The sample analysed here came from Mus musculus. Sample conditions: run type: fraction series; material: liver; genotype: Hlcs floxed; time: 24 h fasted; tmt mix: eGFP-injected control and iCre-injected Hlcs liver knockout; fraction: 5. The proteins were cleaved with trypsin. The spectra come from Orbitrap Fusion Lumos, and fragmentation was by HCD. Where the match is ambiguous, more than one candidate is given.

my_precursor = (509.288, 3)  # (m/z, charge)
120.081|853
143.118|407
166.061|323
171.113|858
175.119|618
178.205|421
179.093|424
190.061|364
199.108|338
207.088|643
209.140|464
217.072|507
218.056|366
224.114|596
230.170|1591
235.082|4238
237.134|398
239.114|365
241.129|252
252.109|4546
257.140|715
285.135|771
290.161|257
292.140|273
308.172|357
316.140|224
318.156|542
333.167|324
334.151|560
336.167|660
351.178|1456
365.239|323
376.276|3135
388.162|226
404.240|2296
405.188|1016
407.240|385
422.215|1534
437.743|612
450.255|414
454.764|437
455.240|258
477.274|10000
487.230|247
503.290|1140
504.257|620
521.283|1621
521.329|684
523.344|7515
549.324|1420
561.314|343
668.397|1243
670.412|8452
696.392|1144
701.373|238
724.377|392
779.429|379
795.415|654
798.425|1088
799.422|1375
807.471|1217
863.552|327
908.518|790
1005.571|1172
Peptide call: NHVAVPTHFFK(+229.16)
Est. probability: 99%
Also possible: none close
Elemental formula: C70[13C]4H109N18[15N]O16 | Protein match: Endonuclease G, mitochondrial (Endog, O08600) | Location: 218-228 | Species: Mus musculus | Neutral mass: 1524.842 Da | Residues whose order the peaks leave open: N1-H2
Peaks accounted for: 120.08: Imm-F, 143.12: internal VA-CO, 171.11: internal VA, 199.11: internal PT, 209.14: internal HV-CO, 224.11: a2, 230.17: tag ion, 235.08: b2-NH3, 237.13: internal HV, 239.11: internal TH, 252.11: b2, 257.14: internal HF-CO, 285.14: internal HF, 308.17: internal HVA, 318.16: internal PTH-H2O, 333.17: b3-H2O, 334.15: b3-NH3, 336.17: internal PTH, 351.18: b3, 376.28: y1, 404.24: y4 2+, 405.19: b4-NH3, 407.24: internal HVAV, 422.22: b4, 454.76: y5 2+, 503.29: y6 2+, 504.26: b5-NH3, 521.28: b5, 523.34: y2, 670.41: y3, 701.37: b7-H2O, 807.47: y4, 908.52: y5, 1005.57: y6